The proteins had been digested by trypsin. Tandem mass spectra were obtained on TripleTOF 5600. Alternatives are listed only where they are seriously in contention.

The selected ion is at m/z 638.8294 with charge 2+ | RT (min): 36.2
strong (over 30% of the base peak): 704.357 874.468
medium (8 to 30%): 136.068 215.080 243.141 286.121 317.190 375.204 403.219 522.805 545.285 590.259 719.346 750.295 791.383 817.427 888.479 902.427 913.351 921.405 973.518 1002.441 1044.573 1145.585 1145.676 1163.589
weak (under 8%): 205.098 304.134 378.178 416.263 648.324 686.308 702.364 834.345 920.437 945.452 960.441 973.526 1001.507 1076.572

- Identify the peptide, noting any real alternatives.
  MTAVGLC[+57.0215]QVAAR (prob. 0.99)

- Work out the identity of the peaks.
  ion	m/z
y3	317.190
y4	416.263
y6	704.357
y7	817.427
y8	874.468
y9	973.526
y10	1044.573
b3	304.134
b3-18	286.121
a2	205.098

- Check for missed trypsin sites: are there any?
  Zero missed sites.

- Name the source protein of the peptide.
  Solute carrier family 22 member 12 (Slc22a12, Q8CFZ5), residues 466 to 477.

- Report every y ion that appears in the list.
  y3, y4, y6, y7, y8, y9 and y10.